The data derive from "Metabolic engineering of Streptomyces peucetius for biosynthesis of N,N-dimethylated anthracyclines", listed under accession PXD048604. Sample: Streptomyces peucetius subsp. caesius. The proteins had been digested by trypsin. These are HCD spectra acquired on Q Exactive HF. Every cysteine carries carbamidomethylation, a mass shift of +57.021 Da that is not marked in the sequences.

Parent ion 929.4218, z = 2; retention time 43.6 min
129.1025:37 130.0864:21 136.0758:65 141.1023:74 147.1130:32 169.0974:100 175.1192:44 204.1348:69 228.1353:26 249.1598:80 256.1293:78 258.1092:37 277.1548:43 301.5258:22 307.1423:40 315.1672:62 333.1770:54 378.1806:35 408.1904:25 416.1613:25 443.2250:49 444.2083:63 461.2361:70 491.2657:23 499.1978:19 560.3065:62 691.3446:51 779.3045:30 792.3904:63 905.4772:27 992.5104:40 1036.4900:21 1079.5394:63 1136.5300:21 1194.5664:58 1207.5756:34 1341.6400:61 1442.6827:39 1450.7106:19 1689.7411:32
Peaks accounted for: y1 +K at 147.11 | y2 +G at 204.13 | y3 +E at 333.18 | y4 +Q at 461.24 | y5 +V at 560.31 | y6 +M at 691.34 | y7 +T at 792.39 | y8 +L at 905.48 | y9 +S at 992.51 | y10 +S at 1079.54 | y11 +D at 1194.57 | y12 +F at 1341.64 | y13 +T at 1442.68 | y15 +SC at 1689.74 | b2 +PA at 169.10 | b3 +S at 256.13 | b4 +C at 416.16 | b7 +TFD at 779.30 | y1-H2O at 129.10 | y1-NH3 at 130.09 | y3-H2O at 315.17 | y4-H2O at 443.23 | y4-NH3 at 444.21 | b5-H2O at 499.20 | a2 at 141.10 | a3 at 228.14 | int QE at 258.11
Possible identities:
* PASCTFDSSLTMVQEGK (0.99)
Mods: only the fixed ones
Formula: C77H124N20O29S2
Calculated mass: 1856.8285 Da
Precursor error: +0.3 ppm
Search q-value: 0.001
Cleavage: one end was not made by the enzyme